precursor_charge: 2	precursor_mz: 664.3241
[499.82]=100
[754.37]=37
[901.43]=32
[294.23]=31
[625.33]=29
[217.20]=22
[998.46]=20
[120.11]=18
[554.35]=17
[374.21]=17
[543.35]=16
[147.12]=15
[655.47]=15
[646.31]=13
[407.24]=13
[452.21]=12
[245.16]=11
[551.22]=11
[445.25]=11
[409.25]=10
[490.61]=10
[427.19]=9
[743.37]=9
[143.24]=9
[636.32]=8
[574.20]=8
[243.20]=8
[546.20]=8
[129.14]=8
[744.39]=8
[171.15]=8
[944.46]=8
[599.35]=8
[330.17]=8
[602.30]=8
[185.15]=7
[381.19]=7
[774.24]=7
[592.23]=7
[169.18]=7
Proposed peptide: [Gln->pyro-Glu]-QMSPFEAFIFK
Match confidence: secure
PTMs: cyclisation to pyroglutamate on the N-terminus
Error: +1.4 ppm
Backbone bonds with an ion: 9 of 10
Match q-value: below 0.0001
Neutral mass: 1326.634 Da
Residues the ladder does not order: Q1-M2
Fragment annotation:
m/z 120.11: immonium F
m/z 129.14: y1-H2O
m/z 147.12: y1
m/z 243.20: b2
m/z 294.23: y2
m/z 330.17: b3
m/z 407.24: y3
m/z 409.25: b4-H2O
m/z 427.19: b4
m/z 499.82: y8^2+
m/z 543.35: y9^2+
m/z 546.20: a5
m/z 554.35: y4
m/z 574.20: b5
m/z 625.33: y5
m/z 655.47: parent-H2O^2+
m/z 754.37: y6
m/z 774.24: b7
m/z 901.43: y7
m/z 998.46: y8

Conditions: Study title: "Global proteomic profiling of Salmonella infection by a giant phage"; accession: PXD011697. The origin of the sample is Salmonella phage SPN3US. Conditions of this sample: material: cells; medium: M9CA medium with glucose. The digestion used trypsin. The mass spectrometer used for acquisition was Orbitrap Fusion Lumos. Expect fragment mass errors of up to 0.5 m/z.